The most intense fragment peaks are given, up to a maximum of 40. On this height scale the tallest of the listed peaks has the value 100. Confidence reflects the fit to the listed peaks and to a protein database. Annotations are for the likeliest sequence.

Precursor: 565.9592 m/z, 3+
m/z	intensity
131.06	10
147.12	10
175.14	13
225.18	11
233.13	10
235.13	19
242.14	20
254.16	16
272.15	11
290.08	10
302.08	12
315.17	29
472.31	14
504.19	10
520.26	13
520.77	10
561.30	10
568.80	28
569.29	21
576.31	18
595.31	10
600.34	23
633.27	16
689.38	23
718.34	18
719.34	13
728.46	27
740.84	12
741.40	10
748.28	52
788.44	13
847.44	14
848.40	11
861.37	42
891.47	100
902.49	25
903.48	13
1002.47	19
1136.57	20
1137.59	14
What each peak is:
147.12 y1
302.08 b3-NH3
315.17 y3
504.19 b9(2+)
520.26 y9(2+)
568.80 y10(2+)
576.31 y5
633.27 y11(2+)
689.38 y6
788.44 y7
902.49 y8
903.48 y8 iso1
1136.57 y10
1137.59 y10 iso1
Candidate peptides: {"NGM[Oxidation]LQPHNVIFNPAK": 0.99}
Modifications: oxidation on M3 | Formula: C75H118N22O21S | Theoretical neutral mass: 1694.8563 Da | Matched intensity: 32% | Bond coverage: 9 of 14 | From protein: Plastocyanin (Tery_2563, Q111R2) | Organism: Trichodesmium erythraeum | Measured neutral mass: 1694.856 Da | Residues whose order the peaks leave open: N1-L4, F11-N12, P13-A14

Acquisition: The sample was sourced from Trichodesmium erythraeum IMS101. Recorded for this sample: strain: IMS101. Enzymatic digestion was performed using trypsin. Analysis was carried out on Orbitrap Fusion. Fragments were measured at unit resolution, so match them within 0.5 m/z.